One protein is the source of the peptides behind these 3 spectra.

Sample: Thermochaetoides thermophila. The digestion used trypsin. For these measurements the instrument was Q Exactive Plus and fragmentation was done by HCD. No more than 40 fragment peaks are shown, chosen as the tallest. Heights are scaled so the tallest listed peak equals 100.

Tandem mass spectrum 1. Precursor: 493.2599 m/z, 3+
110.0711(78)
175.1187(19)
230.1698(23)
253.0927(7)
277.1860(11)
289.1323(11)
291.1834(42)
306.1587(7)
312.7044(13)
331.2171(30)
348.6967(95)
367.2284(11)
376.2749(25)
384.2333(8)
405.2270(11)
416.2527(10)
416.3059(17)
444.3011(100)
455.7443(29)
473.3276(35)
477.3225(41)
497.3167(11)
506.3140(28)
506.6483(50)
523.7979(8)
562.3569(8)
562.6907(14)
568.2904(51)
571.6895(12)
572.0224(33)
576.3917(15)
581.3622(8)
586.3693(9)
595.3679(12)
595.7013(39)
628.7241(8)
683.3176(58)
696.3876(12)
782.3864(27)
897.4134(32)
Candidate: [TMT6plex]-TIHDVDYVMR - confident, 99%
Fragment matches:
110.0711(78) imm. H
175.1187(19) y1
230.1698(23) tag ion
253.0927(7) internal HD
277.1860(11) ?
289.1323(11) y2-NH3
291.1834(42) b3(2+)
306.1587(7) y2
312.7044(13) ?
331.2171(30) b1
348.6967(95) b4(2+)
367.2284(11) ?
376.2749(25) ?
384.2333(8) ?
405.2270(11) y3
416.2527(10) ?
416.3059(17) a2
444.3011(100) b2
455.7443(29) b6(2+)
473.3276(35) ?
477.3225(41) ?
497.3167(11) ?
506.3140(28) ?
506.6483(50) ?
523.7979(8) ?
562.3569(8) ?
562.6907(14) ?
568.2904(51) y4
571.6895(12) ?
572.0224(33) ?
576.3917(15) ?
581.3622(8) b3
586.3693(9) ?
595.3679(12) ?
595.7013(39) ?
628.7241(8) ?
683.3176(58) y5
696.3876(12) b4
782.3864(27) y6
897.4134(32) y7

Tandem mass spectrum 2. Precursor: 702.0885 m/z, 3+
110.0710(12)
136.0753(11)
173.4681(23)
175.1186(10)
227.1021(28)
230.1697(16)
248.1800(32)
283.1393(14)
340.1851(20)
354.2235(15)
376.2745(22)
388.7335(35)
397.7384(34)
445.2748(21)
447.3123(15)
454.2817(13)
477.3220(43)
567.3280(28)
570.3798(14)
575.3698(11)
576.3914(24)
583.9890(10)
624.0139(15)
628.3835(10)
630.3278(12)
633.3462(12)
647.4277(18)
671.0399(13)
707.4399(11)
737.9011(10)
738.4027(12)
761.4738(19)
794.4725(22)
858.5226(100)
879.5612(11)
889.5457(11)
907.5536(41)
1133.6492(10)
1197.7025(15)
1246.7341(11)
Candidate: [TMT6plex]-IGLGHSLPELPNAVTK[TMT6plex] - confident, 99%
Fragment matches:
110.0710(12) imm. H
136.0753(11) ?
173.4681(23) ?
175.1186(10) ?
227.1021(28) internal PE
230.1697(16) tag ion
248.1800(32) ?
283.1393(14) internal PNA
340.1851(20) internal LPE
354.2235(15) b5(2+)
376.2745(22) y1
388.7335(35) b6-H2O(2+)
397.7384(34) b6(2+)
445.2748(21) b7-H2O(2+)
447.3123(15) ?
454.2817(13) b7(2+)
477.3220(43) y2
567.3280(28) b9(2+)
570.3798(14) b4
575.3698(11) ?
576.3914(24) y3
583.9890(10) ?
624.0139(15) ?
628.3835(10) ?
630.3278(12) ?
633.3462(12) ?
647.4277(18) y4
671.0399(13) ?
707.4399(11) b5
737.9011(10) ?
738.4027(12) ?
761.4738(19) y5
794.4725(22) b6
858.5226(100) y6
879.5612(11) a7
889.5457(11) b7-H2O
907.5536(41) b7
1133.6492(10) b9
1197.7025(15) y9
1246.7341(11) b10

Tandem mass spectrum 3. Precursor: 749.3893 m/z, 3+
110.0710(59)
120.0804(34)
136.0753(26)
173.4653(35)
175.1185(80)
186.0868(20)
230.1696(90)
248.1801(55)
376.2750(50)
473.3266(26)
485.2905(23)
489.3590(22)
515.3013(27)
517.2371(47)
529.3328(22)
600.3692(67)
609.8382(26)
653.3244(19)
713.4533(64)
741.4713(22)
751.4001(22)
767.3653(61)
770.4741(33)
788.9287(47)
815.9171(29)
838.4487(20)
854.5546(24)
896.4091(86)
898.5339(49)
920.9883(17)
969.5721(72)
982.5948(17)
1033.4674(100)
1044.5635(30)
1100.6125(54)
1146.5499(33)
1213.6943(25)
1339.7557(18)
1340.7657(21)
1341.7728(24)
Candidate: [TMT6plex]-WLAIGQAMLHENYTVDR - confident, 99%
Fragment matches:
110.0710(59) imm. H
120.0804(34) ?
136.0753(26) imm. Y
173.4653(35) ?
175.1185(80) y1
186.0868(20) internal GQ
230.1696(90) tag ion
248.1801(55) ?
376.2750(50) ?
473.3266(26) ?
485.2905(23) ?
489.3590(22) ?
515.3013(27) ?
517.2371(47) y8(2+)
529.3328(22) b2
600.3692(67) b3
609.8382(26) ?
653.3244(19) y5
713.4533(64) b4
741.4713(22) ?
751.4001(22) ?
767.3653(61) y6
770.4741(33) b5
788.9287(47) ?
815.9171(29) ?
838.4487(20) ?
854.5546(24) ?
896.4091(86) y7
898.5339(49) b6
920.9883(17) ?
969.5721(72) b7
982.5948(17) ?
1033.4674(100) y8
1044.5635(30) ?
1100.6125(54) b8
1146.5499(33) y9
1213.6943(25) b9
1339.7557(18) ?
1340.7657(21) ?
1341.7728(24) ?

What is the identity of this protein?
Carbamoyl phosphate synthase arginine-specific large chain, mitochondrial (CTHT_0009410, G0S0B3, Chaetomium thermophilum).

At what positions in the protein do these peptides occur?
IGLGHSLPELPNAVTK (407-422), WLAIGQAMLHENYTVDR (509-525), TIHDVDYVMR (1255-1264).

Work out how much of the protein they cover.
They cover 3% of the protein, 43 of its 1314 residues.